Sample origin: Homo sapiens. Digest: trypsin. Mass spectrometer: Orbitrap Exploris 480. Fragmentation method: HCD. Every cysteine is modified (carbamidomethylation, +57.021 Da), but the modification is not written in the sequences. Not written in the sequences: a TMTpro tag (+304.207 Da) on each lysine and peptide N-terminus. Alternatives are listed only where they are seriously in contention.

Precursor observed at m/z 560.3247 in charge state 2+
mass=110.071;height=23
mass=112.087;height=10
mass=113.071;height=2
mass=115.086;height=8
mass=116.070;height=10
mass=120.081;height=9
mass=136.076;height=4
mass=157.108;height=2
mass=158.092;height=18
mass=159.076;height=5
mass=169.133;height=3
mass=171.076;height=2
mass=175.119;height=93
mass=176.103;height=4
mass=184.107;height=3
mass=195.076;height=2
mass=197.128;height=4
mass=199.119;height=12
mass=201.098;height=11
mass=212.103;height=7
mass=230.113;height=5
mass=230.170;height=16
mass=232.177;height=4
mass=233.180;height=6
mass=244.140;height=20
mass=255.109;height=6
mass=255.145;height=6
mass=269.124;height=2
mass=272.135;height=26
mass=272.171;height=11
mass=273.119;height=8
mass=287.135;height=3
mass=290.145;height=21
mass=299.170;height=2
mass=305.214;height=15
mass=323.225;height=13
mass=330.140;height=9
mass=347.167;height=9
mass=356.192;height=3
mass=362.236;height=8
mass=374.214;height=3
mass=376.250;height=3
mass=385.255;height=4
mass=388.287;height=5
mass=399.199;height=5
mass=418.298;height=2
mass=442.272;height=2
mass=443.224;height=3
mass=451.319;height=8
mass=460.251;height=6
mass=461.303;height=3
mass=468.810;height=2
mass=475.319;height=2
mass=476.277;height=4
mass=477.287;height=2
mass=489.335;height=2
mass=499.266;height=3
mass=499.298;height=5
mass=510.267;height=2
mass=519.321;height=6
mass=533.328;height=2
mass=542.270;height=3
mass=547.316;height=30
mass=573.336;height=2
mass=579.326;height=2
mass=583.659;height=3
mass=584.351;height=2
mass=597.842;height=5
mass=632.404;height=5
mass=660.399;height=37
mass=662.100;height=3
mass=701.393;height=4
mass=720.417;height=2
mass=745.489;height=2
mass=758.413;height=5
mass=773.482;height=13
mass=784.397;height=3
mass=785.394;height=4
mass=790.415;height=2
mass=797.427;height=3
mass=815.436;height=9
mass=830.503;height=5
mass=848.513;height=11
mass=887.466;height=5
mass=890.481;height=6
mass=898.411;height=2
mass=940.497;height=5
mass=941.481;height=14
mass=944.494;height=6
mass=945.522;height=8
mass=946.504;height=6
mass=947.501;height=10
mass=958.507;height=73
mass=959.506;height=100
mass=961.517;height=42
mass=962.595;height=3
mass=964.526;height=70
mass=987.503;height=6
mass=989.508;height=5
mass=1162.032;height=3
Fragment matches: 175.119 = y(1)+, 290.145 = y(2)+, 347.167 = y(3)+, 460.251 = y(4)+, 573.336 = y(5)+, 701.393 = y(7)+, 758.413 = y(8)+, 362.236 = b(1)+, 476.277 = b(3)+, 547.316 = b(4)+, 660.399 = b(5)+, 773.482 = b(6)+, 830.503 = b(7)+, 945.522 = b(8)+, 157.108 = y(1)-H2O+, 158.092 = y(1)-NH3+, 272.135 = y(2)-H2O+, 273.119 = y(2)-NH3+, 330.140 = y(3)-NH3+, 443.224 = y(4)-NH3+, 519.321 = a(4)+, 632.404 = a(5)+, 745.489 = a(6)+, 299.170 = int GGAL, 112.087 = imm. R-NH3, 305.214 = tag ion
Peptide call: GGGALLGDR
Chance of being right: 0.99
Formula: C41[13C]7H83N13[15N]2O15
Matched intensity: 34%
Cleavages seen: 8 of 8
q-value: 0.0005
Stretches of unproven order: none